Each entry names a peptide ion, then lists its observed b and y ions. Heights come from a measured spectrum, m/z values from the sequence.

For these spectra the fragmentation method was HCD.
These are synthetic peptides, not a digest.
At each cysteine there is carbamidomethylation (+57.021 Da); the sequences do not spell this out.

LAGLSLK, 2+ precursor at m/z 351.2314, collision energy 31
#1 147.113 = 100 y1
#2 185.128 = 1 b2
#3 242.150 = 2 b3
#4 260.197 = 20 y2
#5 347.229 = 1 y3
#6 355.234 = 2 b4
#7 442.266 = 33 b5
#8 460.313 = 1 y4
#9 555.350 = 3 b6
#10 588.372 = 2 y6

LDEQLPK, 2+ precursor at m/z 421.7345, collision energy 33
#1 147.113 = 41 y1
#2 229.118 = 24 b2
#3 244.166 = 100 y2
#4 357.250 = 11 y3
#5 614.351 = 11 y5
#6 729.378 = 23 y6

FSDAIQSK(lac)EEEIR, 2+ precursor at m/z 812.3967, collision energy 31
#1 175.119 = 64 y1
#2 288.203 = 63 y2
#3 350.135 = 59 b3
#4 417.246 = 5 y3
#5 421.172 = 61 b4
#6 534.256 = 22 b5
#7 545.772 = 2 y8++
#8 546.288 = 27 y4
#9 662.314 = 8 b6
#10 675.331 = 11 y5
#11 695.346 = 3 y11++
#12 875.447 = 16 y6
#13 962.479 = 69 y7
#14 1090.537 = 100 y8
#15 1203.622 = 35 y9
#16 1274.659 = 6 y10
#17 1389.686 = 3 y11

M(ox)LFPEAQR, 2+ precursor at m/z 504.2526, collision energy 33
#1 175.119 = 14 y1
#2 252.132 = 1 y4++
#3 261.127 = 28 b2
#4 300.659 = 11 y5++
#5 303.178 = 2 y2
#6 374.215 = 11 y3
#7 408.195 = 22 b3
#8 503.257 = 6 y4
#9 600.310 = 100 y5
#10 747.378 = 45 y6
#11 860.462 = 7 y7

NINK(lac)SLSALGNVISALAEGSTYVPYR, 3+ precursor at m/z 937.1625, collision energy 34
#1 175.119 = 24 y1
#2 228.134 = 14 b2
#3 315.166 = 14 b5++
#4 338.182 = 3 y2
#5 342.177 = 7 b3
#6 435.235 = 100 y3
#7 443.227 = 3 y7++
#8 450.743 = 2 b8++
#9 507.285 = 4 b9++
#10 534.303 = 21 y4
#11 535.796 = 4 b10++
#12 542.293 = 23 b4
#13 629.325 = 6 b5
#14 642.351 = 15 b12++
#15 697.367 = 14 y5
#16 707.354 = 2 y13++
#17 742.409 = 10 b6
#18 798.414 = 10 y6
#19 813.430 = 3 y15++
#20 829.441 = 6 b7
#21 885.446 = 15 y7
#22 900.479 = 8 b8
#23 942.468 = 39 y8
#24 1013.563 = 8 b9
#25 1070.584 = 3 b10
#26 1071.510 = 33 y9
#27 1142.548 = 39 y10
#28 1184.627 = 8 b11
#29 1255.632 = 13 y11
#30 1283.695 = 11 b12
#31 1326.669 = 5 y12
#32 1413.701 = 14 y13
#33 1526.785 = 6 y14

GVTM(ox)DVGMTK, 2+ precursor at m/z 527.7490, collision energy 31
#1 147.113 = 54 y1
#2 157.097 = 96 b2
#3 248.160 = 41 y2
#4 258.145 = 18 b3
#5 379.201 = 12 y3
#6 399.180 = 45 y7++
#7 436.222 = 44 y4
#8 449.704 = 71 y8++
#9 520.207 = 2 b5
#10 535.291 = 30 y5
#11 650.318 = 100 y6
#12 676.297 = 6 b7
#13 797.353 = 47 y7
#14 807.338 = 1 b8
#15 898.401 = 54 y8
#16 908.385 = 9 b9

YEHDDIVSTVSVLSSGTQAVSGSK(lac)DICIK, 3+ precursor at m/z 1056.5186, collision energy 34
#1 147.113 = 100 y1
#2 260.197 = 58 y2
#3 660.226 = 52 b5
#4 773.310 = 85 b6
#5 872.378 = 37 b7

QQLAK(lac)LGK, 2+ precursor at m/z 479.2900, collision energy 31
#1 147.113 = 87 y1
#2 204.134 = 83 y2
#3 257.124 = 12 b2
#4 294.689 = 2 y5++
#5 317.218 = 70 y3
#6 351.231 = 8 y6++
#7 370.208 = 7 b3
#8 441.246 = 9 b4
#9 517.334 = 53 y4
#10 588.372 = 100 y5
#11 641.362 = 1 b5
#12 701.456 = 83 y6
#13 811.467 = 8 b7
#14 829.514 = 5 y7

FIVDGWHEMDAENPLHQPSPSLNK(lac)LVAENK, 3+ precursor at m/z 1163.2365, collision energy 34
#1 147.113 = 37 y1
#2 261.156 = 100 y2
#3 261.160 = 100 b2
#4 461.235 = 64 y4
#5 560.304 = 26 y5
#6 673.388 = 13 y6
#7 984.457 = 19 b8
#8 1115.498 = 15 b9
#9 1284.716 = 28 y11
#10 1430.604 = 20 b12
#11 1468.801 = 55 y13
#12 1544.647 = 37 b13

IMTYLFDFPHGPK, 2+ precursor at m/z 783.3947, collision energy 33
#1 147.113 = 41 y1
#2 244.166 = 13 y2
#3 245.132 = 52 b2
#4 301.187 = 27 y3
#5 346.180 = 37 b3
#6 438.246 = 25 y4
#7 509.243 = 9 b4
#8 535.299 = 76 y5
#9 682.367 = 65 y6
#10 797.394 = 47 y7
#11 944.462 = 100 y8
#12 1057.547 = 93 y9
#13 1220.610 = 54 y10
#14 1321.658 = 67 y11
#15 1452.698 = 13 y12

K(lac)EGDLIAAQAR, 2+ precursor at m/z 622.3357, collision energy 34
#1 175.119 = 9 y1
#2 246.156 = 4 y2
#3 330.166 = 19 b2
#4 374.215 = 6 y3
#5 387.187 = 9 b3
#6 445.252 = 14 y4
#7 502.214 = 14 b4
#8 516.289 = 44 y5
#9 615.298 = 4 b5
#10 629.373 = 34 y6
#11 728.383 = 1 b6
#12 742.457 = 32 y7
#13 799.420 = 1 b7
#14 857.484 = 11 y8
#15 914.505 = 100 y9
#16 1043.548 = 35 y10

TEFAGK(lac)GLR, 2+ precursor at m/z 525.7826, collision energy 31
#1 175.119 = 100 y1
#2 231.098 = 61 b2
#3 288.203 = 14 y2
#4 301.685 = 4 y5++
#5 337.203 = 1 y6++
#6 345.224 = 9 y3
#7 378.166 = 5 b3
#8 382.185 = 6 b7++
#9 449.203 = 1 b4
#10 545.341 = 1 y4
#11 602.362 = 25 y5
#12 673.399 = 37 y6
#13 763.362 = 23 b7
#14 820.468 = 51 y7
#15 876.446 = 2 b8
#16 949.510 = 1 y8

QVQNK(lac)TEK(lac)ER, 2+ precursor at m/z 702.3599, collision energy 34
#1 175.119 = 33 y1
#2 228.134 = 20 b2
#3 304.162 = 17 y2
#4 356.193 = 8 b3
#5 386.203 = 9 b6++
#6 504.278 = 31 y3
#7 615.304 = 7 b9++
#8 633.320 = 37 y4
#9 734.368 = 100 y5
#10 934.484 = 36 y6
#11 1048.527 = 73 y7
#12 1176.585 = 84 y8
#13 1275.654 = 5 y9

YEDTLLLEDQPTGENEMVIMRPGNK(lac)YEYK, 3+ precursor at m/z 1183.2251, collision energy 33
#1 147.113 = 29 y1
#2 310.176 = 24 y2
#3 408.140 = 40 b3
#4 509.188 = 29 b4
#5 602.282 = 28 y4
#6 622.272 = 27 b5
#7 735.356 = 38 b6
#8 1164.554 = 80 y19++
#9 1220.568 = 100 b10